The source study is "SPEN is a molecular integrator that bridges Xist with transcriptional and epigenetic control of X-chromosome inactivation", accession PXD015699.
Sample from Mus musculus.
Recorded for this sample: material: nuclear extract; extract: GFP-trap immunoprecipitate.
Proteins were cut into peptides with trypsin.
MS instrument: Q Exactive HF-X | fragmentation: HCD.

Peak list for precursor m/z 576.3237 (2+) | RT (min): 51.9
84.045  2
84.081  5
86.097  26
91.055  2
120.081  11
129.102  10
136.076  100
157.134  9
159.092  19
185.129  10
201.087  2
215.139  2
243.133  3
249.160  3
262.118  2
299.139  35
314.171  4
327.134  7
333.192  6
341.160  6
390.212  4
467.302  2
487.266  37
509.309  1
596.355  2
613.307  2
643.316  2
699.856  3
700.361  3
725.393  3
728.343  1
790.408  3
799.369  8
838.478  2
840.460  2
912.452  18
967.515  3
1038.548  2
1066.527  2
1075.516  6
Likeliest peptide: LAELEEALQK[Label:13C(6)15N(2)]
ID confidence: 90%
Other candidates: none in contention
Formula: C44[13C]6H86N10[15N]2O18
Calculated mass: 1150.6325 Da
Backbone bonds with an ion: 6 of 9
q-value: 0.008
Organism: Homo sapiens
Observed mass: 1150.633 Da
Marked peaks:
84.045  2 immonium E-H2O
84.081  5 ?
86.097  26 immonium L/I
91.055  2 ?
120.081  11 ?
129.102  10 ?
136.076  100 ?
157.134  9 a(2)
159.092  19 ?
185.129  10 b(2)
201.087  2 ?
215.139  2 ?
243.133  3 ?
249.160  3 ?
262.118  2 ?
299.139  35 ?
314.171  4 b(3)
327.134  7 ?
333.192  6 ?
341.160  6 ?
390.212  4 ?
467.302  2 y(4)
487.266  37 ?
509.309  1 ?
596.355  2 y(5)
613.307  2 ?
643.316  2 ?
699.856  3 ?
700.361  3 ?
725.393  3 y(6)
728.343  1 ?
790.408  3 ?
799.369  8 ?
838.478  2 y(7)
840.460  2 ?
912.452  18 ?
967.515  3 y(8)
1038.548  2 y(9)
1066.527  2 ?
1075.516  6 ?